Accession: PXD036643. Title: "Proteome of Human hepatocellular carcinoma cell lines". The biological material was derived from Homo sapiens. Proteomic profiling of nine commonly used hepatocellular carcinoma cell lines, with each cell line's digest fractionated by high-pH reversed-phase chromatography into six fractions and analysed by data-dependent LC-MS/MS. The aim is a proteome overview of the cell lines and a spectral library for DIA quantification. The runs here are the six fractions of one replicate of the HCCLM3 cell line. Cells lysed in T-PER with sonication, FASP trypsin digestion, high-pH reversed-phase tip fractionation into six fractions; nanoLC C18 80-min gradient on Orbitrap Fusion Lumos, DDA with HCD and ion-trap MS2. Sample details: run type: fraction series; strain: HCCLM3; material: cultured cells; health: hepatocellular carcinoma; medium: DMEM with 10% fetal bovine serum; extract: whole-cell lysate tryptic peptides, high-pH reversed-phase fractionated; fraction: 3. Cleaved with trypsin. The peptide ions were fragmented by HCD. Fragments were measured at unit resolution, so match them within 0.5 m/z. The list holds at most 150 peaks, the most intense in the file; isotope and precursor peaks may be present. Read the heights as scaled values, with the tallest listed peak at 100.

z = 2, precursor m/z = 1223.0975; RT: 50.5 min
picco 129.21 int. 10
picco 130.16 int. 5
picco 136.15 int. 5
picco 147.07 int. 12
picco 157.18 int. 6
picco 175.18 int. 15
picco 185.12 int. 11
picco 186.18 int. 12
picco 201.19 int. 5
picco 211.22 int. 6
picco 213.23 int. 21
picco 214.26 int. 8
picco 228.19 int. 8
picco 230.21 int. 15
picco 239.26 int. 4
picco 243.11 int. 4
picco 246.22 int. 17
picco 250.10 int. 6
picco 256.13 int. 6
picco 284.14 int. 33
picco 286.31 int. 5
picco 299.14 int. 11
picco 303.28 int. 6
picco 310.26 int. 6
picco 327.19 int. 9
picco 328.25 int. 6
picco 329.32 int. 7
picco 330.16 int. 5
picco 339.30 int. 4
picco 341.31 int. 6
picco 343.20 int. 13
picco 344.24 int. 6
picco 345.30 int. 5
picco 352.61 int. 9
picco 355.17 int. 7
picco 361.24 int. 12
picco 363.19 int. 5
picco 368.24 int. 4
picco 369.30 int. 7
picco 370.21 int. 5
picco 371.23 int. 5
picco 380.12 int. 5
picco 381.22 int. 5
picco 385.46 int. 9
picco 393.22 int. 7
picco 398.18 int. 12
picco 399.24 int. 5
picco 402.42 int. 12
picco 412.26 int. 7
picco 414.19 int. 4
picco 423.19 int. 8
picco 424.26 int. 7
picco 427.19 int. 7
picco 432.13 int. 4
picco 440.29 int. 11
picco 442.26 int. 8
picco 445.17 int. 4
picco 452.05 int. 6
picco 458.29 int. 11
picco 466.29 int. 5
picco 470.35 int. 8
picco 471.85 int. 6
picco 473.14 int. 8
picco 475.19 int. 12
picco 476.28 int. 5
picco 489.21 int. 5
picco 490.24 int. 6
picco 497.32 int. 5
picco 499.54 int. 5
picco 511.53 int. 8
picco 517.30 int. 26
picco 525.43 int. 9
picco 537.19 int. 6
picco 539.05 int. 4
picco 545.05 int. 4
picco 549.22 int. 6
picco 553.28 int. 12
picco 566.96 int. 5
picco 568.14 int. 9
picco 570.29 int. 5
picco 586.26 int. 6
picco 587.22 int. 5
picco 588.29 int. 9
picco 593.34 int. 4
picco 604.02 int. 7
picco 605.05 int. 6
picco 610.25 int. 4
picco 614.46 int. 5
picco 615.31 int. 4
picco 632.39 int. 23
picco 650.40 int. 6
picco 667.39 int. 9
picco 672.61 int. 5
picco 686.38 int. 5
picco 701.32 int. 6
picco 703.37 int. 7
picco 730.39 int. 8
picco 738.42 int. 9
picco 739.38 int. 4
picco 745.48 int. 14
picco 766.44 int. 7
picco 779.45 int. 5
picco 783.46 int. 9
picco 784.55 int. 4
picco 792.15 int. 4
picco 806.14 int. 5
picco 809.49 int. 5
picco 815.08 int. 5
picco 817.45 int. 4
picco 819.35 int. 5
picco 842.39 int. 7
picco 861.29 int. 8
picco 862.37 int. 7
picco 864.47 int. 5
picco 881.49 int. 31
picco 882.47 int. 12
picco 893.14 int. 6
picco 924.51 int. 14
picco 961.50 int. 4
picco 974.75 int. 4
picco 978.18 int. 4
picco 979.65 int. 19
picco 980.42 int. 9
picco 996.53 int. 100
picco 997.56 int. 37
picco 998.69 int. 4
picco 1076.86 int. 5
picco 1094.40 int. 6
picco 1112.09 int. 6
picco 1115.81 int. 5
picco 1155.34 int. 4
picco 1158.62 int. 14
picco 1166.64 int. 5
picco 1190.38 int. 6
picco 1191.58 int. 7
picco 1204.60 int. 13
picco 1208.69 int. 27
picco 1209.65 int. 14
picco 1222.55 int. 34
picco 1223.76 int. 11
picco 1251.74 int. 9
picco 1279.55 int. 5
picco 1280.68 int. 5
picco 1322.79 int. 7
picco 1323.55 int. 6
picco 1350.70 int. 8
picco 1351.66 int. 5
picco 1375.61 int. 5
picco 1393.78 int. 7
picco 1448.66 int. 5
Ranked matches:
* VIAINVDDPDAANYNDIN(deam)DVKR - 98%
Mods: deamidation on N18
Calculated mass: 2444.1819 Da
Precursor mass error: -0.6 ppm
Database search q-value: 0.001
From protein: Inorganic pyrophosphatase (PPA1, Q15181)
Location: 156-177
Interpreted peaks:
* 136.15 = immonium Y
* 157.18 = y1-H2O
* 175.18 = y1
* 185.12 = a2
* 213.23 = b2
* 284.14 = b3
* 303.28 = y2
* 369.30 = a4
* 402.42 = y3
* 517.30 = y4
* 593.34 = b6-NH3
* 632.39 = y5
* 745.48 = y6
* 1251.74 = y10
* 1393.78 = y12